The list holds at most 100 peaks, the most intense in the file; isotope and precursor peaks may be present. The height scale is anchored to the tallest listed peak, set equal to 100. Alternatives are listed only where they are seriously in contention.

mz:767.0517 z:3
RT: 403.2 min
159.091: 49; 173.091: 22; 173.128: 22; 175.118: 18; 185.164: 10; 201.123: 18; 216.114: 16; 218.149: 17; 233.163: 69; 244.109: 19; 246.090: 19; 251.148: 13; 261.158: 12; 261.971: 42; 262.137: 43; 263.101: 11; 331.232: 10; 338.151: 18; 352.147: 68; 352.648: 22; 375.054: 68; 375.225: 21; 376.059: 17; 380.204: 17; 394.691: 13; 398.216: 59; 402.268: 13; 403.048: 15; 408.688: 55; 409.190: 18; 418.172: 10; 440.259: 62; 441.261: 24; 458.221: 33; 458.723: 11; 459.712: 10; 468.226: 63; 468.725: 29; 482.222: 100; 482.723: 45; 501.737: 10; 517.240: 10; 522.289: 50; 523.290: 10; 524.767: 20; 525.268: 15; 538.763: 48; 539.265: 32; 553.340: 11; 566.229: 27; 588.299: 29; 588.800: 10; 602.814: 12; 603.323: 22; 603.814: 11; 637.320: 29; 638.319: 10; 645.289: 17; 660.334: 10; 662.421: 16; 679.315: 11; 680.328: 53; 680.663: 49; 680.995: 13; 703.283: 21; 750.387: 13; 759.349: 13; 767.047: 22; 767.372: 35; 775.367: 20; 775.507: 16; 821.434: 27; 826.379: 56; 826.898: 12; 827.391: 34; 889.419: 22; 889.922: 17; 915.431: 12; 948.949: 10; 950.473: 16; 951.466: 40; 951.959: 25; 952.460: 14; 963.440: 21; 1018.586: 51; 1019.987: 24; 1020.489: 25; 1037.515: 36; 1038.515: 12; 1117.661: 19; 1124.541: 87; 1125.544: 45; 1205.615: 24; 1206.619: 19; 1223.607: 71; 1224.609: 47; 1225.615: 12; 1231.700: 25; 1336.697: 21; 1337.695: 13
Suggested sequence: FIHGENQHLVSSEAIDFLDK, high, 99%
Modifications: none; Calculated mass: 2298.1281 Da; Precursor mass error: +2.3 ppm; Matched intensity: 51%; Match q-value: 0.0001; Order not fixed by the main ion series: F1-I2, G4-Q7, D19-K20
Fragment ions: 482.222 b_8^2; 1124.541 y_10; 1223.607 y_11; 233.163 a_2; 398.216 b_3; 826.379 b_7; 680.328 y_18^3; 522.289 y_4; 680.663 y_18^3 13C; 538.763 b_9^2; 1224.609 y_11 13C; 482.723 b_8^2 13C; 1125.544 y_10 13C; 262.137 y_2; 951.466 y_17^2; 1037.515 y_9; 539.265 b_9^2 13C; 588.299 b_10^2; 637.320 y_5; 821.434 y_7; 1020.489 y_18^2 13C; 1019.987 y_18^2; 767.047 precursor^3; 889.419 b_16^2; 375.225 y_3; 1336.697 y_12; 963.440 b_8; 775.367 b_14^2; 889.922 b_16^2 13C; 380.204 b_3-H2O; 950.473 y_8; 680.995 y_18^3 13C2; 1337.695 y_12 13C; 251.148 internal-IH; 1038.515 y_9 13C; 261.158 b_2; 1225.615 y_11 13C2; 263.101 internal-DF; 588.800 b_10^2 13C; 523.290 y_4 13C; 638.319 y_5 13C; 660.334 y_12-NH3^2

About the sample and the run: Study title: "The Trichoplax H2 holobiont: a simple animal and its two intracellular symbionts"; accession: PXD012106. The analysed material came from Trichoplax sp. H2. Experimental condition: material: whole animals. Proteolysis: trypsin. The spectra come from Q Exactive, and fragmentation was by HCD.